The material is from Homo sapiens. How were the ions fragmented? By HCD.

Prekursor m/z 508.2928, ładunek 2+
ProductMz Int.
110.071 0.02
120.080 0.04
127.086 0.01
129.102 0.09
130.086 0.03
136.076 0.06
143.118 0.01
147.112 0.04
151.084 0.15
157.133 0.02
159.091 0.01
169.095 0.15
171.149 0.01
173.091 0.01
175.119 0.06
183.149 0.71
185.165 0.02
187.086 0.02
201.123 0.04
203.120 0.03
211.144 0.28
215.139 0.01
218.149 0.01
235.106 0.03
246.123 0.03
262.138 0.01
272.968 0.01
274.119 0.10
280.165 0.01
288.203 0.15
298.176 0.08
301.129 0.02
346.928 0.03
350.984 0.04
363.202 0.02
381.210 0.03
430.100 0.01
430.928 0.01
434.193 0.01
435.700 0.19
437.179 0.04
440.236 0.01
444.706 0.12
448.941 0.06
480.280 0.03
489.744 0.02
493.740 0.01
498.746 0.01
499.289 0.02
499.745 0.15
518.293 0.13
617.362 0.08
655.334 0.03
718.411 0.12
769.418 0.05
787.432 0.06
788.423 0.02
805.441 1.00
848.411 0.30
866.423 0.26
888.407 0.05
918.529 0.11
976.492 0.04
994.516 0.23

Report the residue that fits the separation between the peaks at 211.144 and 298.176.
Taking the difference yields 87.032, in agreement with serine (S), residue mass 87.032.

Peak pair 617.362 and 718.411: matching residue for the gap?
The gap equals 101.049 and corresponds to threonine (T), which has a residue mass of 101.048.

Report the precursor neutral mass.
1014.571 Da; that is (m/z − 1.00728) times 2.

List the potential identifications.
PISTVTELR
Confidence: 99%
Not ruled out: -

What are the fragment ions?
175.119 = y1 | 288.203 = y2 | 518.293 = y4 | 617.362 = y5 | 718.411 = y6 | 805.441 = y7 | 918.529 = y8 | 211.144 = b2 | 298.176 = b3 | 787.432 = y7-H2O | 280.165 = b3-H2O | 381.210 = b4-H2O | 480.280 = b5-H2O | 183.149 = a2 | 499.289 = precursor-H2O(2+) | 201.123 = int IS